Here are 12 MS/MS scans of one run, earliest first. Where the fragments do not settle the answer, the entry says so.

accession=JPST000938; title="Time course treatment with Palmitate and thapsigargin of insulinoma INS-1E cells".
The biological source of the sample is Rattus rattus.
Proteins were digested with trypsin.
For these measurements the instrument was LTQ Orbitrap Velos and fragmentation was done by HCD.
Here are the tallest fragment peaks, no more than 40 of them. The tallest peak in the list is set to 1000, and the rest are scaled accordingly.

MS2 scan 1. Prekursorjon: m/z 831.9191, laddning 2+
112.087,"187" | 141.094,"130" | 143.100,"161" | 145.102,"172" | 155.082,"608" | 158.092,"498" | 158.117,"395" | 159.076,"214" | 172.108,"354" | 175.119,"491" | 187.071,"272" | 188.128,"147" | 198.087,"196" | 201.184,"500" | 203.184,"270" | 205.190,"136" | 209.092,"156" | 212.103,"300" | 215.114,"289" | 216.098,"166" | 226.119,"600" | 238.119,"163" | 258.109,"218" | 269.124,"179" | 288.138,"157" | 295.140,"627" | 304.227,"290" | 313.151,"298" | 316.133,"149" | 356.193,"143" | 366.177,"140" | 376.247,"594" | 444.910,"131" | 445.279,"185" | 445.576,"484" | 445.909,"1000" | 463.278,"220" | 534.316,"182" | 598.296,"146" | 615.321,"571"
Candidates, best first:
#1 [iTRAQ8plex]-ASAAEGAGEPGASAGR: 0.90
Molecular formula: C60[13C]7H111N22[15N]O26; Matched intensity: 38%; Bonds covered: 5 of 15; Source protein: WD repeat-containing protein 26 (Wdr26, A0A8L2Q1C0)
Fragment matches:
175.119	y1
615.321	y7
376.247	b1
463.278	b2
534.316	b3
158.092	y1-NH3
215.114	y2-NH3
598.296	y7-NH3
198.087	int. GAS-H2O
216.098	int. GAS
226.119	int. PGA
258.109	int. AEG
313.151	int. PGAS
112.087	Imm-R-NH3

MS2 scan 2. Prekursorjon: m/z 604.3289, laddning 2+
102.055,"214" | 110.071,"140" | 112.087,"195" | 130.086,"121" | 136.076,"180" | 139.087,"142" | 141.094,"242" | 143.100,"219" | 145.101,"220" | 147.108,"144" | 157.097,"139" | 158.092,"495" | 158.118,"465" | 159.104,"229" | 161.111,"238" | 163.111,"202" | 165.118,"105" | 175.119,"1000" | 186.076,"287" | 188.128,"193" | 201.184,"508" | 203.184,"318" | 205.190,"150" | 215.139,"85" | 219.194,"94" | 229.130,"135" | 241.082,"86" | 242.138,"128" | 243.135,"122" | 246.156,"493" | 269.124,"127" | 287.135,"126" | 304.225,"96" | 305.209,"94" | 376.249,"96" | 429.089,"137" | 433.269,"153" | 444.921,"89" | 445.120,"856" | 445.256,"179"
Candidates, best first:
#1 [iTRAQ8plex]-QSALEEAR: 0.85
#2 [iTRAQ8plex]-QENREAR selected as M+1: 0.05
Molecular formula: C43[13C]7H86N15[15N]O18; Matched intensity: 30%; Bonds covered: 3 of 7; Source protein: SPARC-related modular calcium binding protein 1 (Smoc1, Q6IE50)
Fragment matches under the best match:
175.119	y1
246.156	y2
433.269	b1
158.092	y1-NH3
229.130	y2-NH3
102.055	Imm-E
112.087	Imm-R-NH3
305.209	whole tag

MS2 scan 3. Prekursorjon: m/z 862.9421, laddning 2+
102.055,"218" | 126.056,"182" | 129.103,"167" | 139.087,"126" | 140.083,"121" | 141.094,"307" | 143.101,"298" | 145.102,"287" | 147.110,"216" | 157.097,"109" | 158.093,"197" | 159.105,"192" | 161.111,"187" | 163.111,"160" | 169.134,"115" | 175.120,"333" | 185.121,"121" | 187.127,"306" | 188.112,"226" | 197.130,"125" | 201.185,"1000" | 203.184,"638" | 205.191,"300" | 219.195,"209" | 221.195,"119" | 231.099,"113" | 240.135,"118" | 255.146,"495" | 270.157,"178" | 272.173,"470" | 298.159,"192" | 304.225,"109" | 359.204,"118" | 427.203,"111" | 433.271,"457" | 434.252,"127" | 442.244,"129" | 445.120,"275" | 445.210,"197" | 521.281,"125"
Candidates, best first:
#1 [iTRAQ8plex]-QLENTISEM[Oxidation]SPR: 0.90
Molecular formula: C64[13C]7H121N20[15N]O26S; Matched intensity: 26%; Bonds covered: 4 of 11; Source protein: Enhancer trap locus 4 (Etl4, A0A8I6GEH8)
Fragment matches:
175.120	y1
272.173	y2
359.204	y3
433.271	b1
158.093	y1-NH3
255.146	y2-NH3
442.244	y4-CH4SO
102.055	Imm-E

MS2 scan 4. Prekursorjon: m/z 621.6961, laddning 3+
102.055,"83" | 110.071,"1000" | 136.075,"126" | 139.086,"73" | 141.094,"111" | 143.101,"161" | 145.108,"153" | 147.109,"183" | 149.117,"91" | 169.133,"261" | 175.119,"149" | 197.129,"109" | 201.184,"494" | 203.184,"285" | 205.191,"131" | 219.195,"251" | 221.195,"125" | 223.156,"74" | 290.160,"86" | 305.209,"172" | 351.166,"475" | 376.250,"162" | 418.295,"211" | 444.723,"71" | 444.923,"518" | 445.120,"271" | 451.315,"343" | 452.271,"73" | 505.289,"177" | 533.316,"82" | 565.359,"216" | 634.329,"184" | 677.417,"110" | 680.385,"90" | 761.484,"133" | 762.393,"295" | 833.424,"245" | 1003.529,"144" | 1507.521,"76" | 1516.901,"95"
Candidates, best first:
#1 [iTRAQ8plex]-AEEQALGVPVNK[iTRAQ8plex]: 0.99
Molecular formula: C68[13C]14H139N21[15N]2O25; Matched intensity: 27%; Bonds covered: 9 of 11; Source protein: Suppression of tumorigenicity 18 protein (St18, Q9QX27)
Fragment matches:
451.315	y1
565.359	y2
761.484	y4
376.250	b1
505.289	b2
634.329	b3
762.393	b4
833.424	b5
1003.529	b7
102.055	Imm-E
305.209	whole tag

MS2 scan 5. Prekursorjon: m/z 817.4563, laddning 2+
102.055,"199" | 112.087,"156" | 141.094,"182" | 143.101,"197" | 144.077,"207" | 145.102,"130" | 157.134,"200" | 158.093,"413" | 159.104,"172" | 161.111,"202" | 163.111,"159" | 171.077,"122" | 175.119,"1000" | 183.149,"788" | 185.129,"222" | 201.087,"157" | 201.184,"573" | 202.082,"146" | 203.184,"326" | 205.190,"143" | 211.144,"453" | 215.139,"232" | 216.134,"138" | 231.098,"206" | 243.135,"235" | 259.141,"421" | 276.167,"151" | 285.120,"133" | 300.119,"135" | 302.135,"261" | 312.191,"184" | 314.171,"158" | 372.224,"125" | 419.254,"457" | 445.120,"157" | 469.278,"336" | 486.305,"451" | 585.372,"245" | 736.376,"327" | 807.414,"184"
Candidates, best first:
#1 [iTRAQ8plex]-NSTEALEVPLTR: 0.99
Molecular formula: C63[13C]7H120N19[15N]O24; Matched intensity: 47%; Bonds covered: 7 of 11; Source protein: RING-type E3 ubiquitin transferase (Rlim, F7EY25)
Fragment matches:
175.119	y1
276.167	y2
486.305	y4
585.372	y5
419.254	b1
736.376	b4
807.414	b5
158.093	y1-NH3
259.141	y2-NH3
372.224	y3-NH3
469.278	y4-NH3
302.135	int. TEA
312.191	int. PLT
314.171	int. EAL
102.055	Imm-E
112.087	Imm-R-NH3

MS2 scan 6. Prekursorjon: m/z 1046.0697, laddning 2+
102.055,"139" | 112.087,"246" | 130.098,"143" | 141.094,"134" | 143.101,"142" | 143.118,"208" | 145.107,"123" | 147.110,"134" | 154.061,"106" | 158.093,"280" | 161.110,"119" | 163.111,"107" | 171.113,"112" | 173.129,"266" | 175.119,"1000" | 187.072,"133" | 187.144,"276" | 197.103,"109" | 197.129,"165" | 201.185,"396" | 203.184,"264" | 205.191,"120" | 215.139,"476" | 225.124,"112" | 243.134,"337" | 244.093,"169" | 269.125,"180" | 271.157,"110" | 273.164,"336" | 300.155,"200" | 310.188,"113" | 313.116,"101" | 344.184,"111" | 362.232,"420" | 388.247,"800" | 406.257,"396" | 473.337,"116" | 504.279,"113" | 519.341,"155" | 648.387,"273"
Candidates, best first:
#1 [iTRAQ8plex]-TIEIEGLRGANESLER: 0.90
Molecular formula: C81[13C]7H151N26[15N]O31; Matched intensity: 30%; Bonds covered: 5 of 15; Source protein: Alpha-internexin (Ina, P23565)
Fragment matches:
175.119	y1
504.279	y4
406.257	b1
519.341	b2
648.387	b3
158.093	y1-NH3
300.155	int. IEG
102.055	Imm-E
112.087	Imm-R-NH3

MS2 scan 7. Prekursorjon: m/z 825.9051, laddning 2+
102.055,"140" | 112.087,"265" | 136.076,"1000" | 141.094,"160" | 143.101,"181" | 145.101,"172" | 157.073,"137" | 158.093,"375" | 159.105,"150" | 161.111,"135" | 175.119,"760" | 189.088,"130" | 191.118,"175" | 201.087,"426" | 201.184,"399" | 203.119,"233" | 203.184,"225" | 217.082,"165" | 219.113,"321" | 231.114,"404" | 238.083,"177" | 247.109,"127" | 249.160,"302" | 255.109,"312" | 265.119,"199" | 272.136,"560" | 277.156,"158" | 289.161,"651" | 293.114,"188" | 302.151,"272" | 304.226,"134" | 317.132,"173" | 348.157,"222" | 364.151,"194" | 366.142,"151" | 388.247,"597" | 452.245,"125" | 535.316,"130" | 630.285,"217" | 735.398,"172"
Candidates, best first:
#1 [iTRAQ8plex]-M[Oxidation]FAEYLASENR: 0.90
Molecular formula: C65[13C]7H111N18[15N]O23S; Matched intensity: 42%; Bonds covered: 3 of 10
Fragment matches:
175.119	y1
289.161	y2
452.245	b1
158.093	y1-NH3
272.136	y2-NH3
535.316	b2-CH4SO
735.398	b4-CH4SO
348.157	int. FAE
364.151	int. AEY
102.055	Imm-E
112.087	Imm-R-NH3
136.076	Imm-Y

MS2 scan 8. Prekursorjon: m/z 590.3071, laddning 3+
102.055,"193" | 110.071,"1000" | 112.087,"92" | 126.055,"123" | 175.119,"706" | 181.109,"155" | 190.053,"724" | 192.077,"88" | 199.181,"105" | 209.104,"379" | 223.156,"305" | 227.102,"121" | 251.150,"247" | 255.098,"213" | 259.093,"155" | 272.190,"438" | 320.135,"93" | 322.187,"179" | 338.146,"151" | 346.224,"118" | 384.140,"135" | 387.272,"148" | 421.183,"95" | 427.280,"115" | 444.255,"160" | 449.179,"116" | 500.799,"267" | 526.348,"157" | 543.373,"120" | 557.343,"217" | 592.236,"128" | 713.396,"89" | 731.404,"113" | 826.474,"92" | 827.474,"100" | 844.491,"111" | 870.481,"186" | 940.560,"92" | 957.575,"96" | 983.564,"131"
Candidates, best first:
#1 [Acetyl]-M[Oxidation]EEAHLLSAADVLRR: 0.90
Molecular formula: C74H125N23O25S; Matched intensity: 81%; Bonds covered: 6 of 14; Source protein: Sarcoplasmic/endoplasmic reticulum calcium ATPase 3 (Atp2a3, P18596)
Fragment matches:
175.119	y1
543.373	y4
272.190	y4(2+)
444.255	y8(2+)
500.799	y9(2+)
557.343	y10(2+)
190.053	b1
427.280	y3-NH3
526.348	y4-NH3
870.481	y8-NH3
983.564	y9-NH3
255.098	b2-CH4SO
384.140	b3-CH4SO
592.236	b5-CH4SO
181.109	int. AH-CO
209.104	int. AH
223.156	int. HL-CO
251.150	int. HL
259.093	int. EE
320.135	int. EAH-H2O
322.187	int. AHL
338.146	int. EAH
102.055	Imm-E
110.071	Imm-H
112.087	Imm-R-NH3

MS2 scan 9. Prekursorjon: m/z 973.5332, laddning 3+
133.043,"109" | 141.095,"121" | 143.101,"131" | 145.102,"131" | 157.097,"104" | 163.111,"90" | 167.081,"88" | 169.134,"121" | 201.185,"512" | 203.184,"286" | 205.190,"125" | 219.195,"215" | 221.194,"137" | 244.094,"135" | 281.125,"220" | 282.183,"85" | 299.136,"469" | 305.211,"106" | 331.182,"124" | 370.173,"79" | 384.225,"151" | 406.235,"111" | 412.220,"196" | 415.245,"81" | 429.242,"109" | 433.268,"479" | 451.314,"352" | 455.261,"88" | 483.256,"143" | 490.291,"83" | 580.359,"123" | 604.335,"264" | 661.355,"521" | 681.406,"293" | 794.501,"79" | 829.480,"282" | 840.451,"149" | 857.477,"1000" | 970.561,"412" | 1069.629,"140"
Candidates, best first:
#1 [iTRAQ8plex]-QGNGPVLVC[Carbamidomethyl]APSNIAVDQLTEK[iTRAQ8plex]: 0.99
Molecular formula: C112[13C]14H212N34[15N]2O40S; Matched intensity: 66%; Bonds covered: 10 of 21; Source protein: Regulator of nonsense transcripts 1 (Upf1, A0A0U1RS25)
Fragment matches:
451.314	y1
580.359	y2
681.406	y3
433.268	b1
490.291	b2
604.335	b3
661.355	b4
857.477	b6
970.561	b7
1069.629	b8
840.451	b6-NH3
829.480	a6
244.094	int. DQ
281.125	int. PSN-H2O
299.136	int. PSN
370.173	int. APSN
412.220	int. PSNI
483.256	int. PSNIA
133.043	Imm-C(cam)
305.211	whole tag

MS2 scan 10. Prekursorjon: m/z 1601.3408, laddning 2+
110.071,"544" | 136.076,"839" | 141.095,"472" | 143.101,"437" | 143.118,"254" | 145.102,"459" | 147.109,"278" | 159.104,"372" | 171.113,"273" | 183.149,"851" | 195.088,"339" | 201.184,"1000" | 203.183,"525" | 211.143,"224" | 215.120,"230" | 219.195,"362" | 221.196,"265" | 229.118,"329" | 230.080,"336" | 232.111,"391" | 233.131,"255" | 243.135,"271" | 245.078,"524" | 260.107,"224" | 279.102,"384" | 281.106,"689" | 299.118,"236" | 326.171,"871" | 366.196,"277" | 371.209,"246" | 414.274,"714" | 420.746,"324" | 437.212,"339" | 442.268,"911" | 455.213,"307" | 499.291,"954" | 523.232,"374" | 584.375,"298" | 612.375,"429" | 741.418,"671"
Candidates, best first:
#1 [iTRAQ8plex]-HGLEVIYM[Oxidation]IEPIDEYC[Carbamidomethyl]VQQLK[iTRAQ8plex]: 0.60
Fragment matches:
442.268	b1
499.291	b2
612.375	b3
741.418	b4
414.274	a1
584.375	a3
326.171	int. PID
455.213	int. EPID
110.071	Imm-H
136.076	Imm-Y

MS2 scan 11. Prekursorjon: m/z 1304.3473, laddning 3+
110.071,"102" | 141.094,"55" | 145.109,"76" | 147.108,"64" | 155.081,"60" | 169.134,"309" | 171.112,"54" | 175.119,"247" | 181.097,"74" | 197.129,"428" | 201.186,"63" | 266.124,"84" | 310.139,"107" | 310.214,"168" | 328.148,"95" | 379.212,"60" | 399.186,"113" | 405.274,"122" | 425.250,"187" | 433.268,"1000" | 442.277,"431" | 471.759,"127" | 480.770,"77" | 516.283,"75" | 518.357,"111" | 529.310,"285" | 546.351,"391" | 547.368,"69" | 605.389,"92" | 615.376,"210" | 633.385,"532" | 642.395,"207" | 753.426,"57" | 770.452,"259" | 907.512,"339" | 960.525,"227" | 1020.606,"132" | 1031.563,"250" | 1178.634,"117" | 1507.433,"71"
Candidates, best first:
#1 [iTRAQ8plex]-QLSPTEAFPVLVGDM[Oxidation]DNSGSLNAQVIHQLSPGLR: 0.90
Molecular formula: C163[13C]7H276N47[15N]O55S; Matched intensity: 90%; Bonds covered: 13 of 33; Source protein: Mitochondrial import receptor subunit TOM40 homolog (Tomm40, Q75Q40)
Fragment matches:
175.119	y1
442.277	y4
529.310	y5
642.395	y6
770.452	y7
907.512	y8
1020.606	y9
433.268	b1
546.351	b2
633.385	b3
960.525	b6
1031.563	b7
1178.634	b8
425.250	y4-NH3
753.426	y7-NH3
615.376	b3-H2O
405.274	a1
518.357	a2
605.389	a3
155.081	int. PG
169.134	int. PV-CO
171.112	int. GL
197.129	int. PV
266.124	int. HQ
310.139	int. PTE-H2O
310.214	int. PVL
328.148	int. PTE
379.212	int. IHQ
399.186	int. PTEA
110.071	Imm-H

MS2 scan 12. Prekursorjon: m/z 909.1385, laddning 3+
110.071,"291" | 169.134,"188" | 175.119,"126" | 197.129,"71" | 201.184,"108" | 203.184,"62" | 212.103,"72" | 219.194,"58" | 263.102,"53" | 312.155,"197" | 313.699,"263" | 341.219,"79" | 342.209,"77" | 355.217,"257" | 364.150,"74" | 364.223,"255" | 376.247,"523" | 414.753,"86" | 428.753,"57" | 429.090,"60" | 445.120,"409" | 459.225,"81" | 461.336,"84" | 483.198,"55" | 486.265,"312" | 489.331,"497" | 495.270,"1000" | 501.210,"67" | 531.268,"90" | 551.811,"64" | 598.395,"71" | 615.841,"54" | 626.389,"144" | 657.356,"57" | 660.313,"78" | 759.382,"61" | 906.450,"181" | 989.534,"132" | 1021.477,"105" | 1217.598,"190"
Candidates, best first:
#1 [iTRAQ8plex]-AIHTFDLQTLPVDFVEC[Carbamidomethyl]LM[Oxidation]R: 0.90
Molecular formula: C115[13C]7H193N30[15N]O35S2; Matched intensity: 84%; Bonds covered: 8 of 19
Fragment matches:
175.119	y1
376.247	b1
489.331	b2
626.389	b3
313.699	b3(2+)
364.223	b4(2+)
989.534	b6
495.270	b6(2+)
551.811	b7(2+)
615.841	b8(2+)
531.268	y4-CH4SO
660.313	y5-CH4SO
759.382	y6-CH4SO
906.450	y7-CH4SO
1021.477	y8-CH4SO
1217.598	y10-CH4SO
355.217	b4-H2O(2+)
428.753	b5-H2O(2+)
486.265	b6-H2O(2+)
657.356	b9-H2O(2+)
461.336	a2
598.395	a3
169.134	int. PV-CO
197.129	int. PV
263.102	int. FD
312.155	int. PVD
364.150	int. TFD
459.225	int. PVDF
501.210	int. HTFD
110.071	Imm-H